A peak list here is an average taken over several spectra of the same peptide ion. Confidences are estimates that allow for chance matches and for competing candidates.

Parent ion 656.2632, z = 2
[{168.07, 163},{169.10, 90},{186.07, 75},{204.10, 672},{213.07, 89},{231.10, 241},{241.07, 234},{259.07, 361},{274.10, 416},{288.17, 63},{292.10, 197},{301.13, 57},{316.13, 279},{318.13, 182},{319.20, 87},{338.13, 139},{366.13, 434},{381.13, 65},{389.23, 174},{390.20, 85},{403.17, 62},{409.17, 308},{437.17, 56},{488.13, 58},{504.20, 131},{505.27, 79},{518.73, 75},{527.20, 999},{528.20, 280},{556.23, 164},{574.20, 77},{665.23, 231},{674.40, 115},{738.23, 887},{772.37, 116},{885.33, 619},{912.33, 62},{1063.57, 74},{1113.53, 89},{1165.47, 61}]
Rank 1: EEPAM[+15.9949]SM[+15.9949]DANGK
Estimated probability: 0.99
Mods: oxidation on M5 and oxidation on M7 | Calculated monoisotopic mass: 1310.5119 Da | Explained intensity: 62% | Bond coverage: 7 of 11 | Protein: Coatomer subunit beta' (Copb2, O35142)
Labelled peaks: y2-H2O at 186.07, y2 at 204.10, a2 at 231.10, b2-H2O at 241.07, b2 at 259.07, y3-NH3 at 301.13, y3 at 318.13, b3-H2O at 338.13, y4 at 389.23, b4-H2O at 409.17, y5 at 504.20, y10^2+ at 527.20, b5-H2O at 556.23, b5 at 574.20, y7 at 738.23, y8 at 885.33

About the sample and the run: Sample species: Rattus norvegicus. Method used for fragmentation: CID. Fragment tolerance: 0.5 m/z.